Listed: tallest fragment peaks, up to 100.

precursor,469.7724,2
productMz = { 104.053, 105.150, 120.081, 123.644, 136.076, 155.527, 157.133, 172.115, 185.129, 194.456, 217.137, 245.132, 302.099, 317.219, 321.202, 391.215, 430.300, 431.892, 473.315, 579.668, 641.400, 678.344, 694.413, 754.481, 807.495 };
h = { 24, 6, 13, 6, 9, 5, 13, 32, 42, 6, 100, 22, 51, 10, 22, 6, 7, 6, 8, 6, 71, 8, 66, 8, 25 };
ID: MLYTLGLK
Conf.: very high
Not ruled out: none found
Modified residues: none
Calculated mass: 937.5307 Da
Precursor error: -0.5 ppm
Matched intensity: 46%
Bonds covered: 4 of 7
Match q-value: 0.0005
Organism: Liquorilactobacillus hordei
Measured neutral mass: 937.530 Da
Residues whose order the peaks leave open: Y3-T4, G6-K8
Identified fragments:
  104.053 M immonium
  136.076 Y immonium
  217.137 a(2)
  245.132 b(2)
  317.219 y(3)
  430.300 y(4)
  694.413 y(6)
  807.495 y(7)

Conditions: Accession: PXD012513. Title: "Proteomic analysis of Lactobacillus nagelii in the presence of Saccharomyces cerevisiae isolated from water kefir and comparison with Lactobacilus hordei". Recorded for this sample: organism: Liquorilactobacillus hordei; strain: TMW 1.1822; material: whole culture cells; treatment: none (single culture); time: 10 hour; medium: water kefir medium. The proteins underwent trypsin digestion. Acquisition details: instrument Q Exactive HF, fragmentation HCD.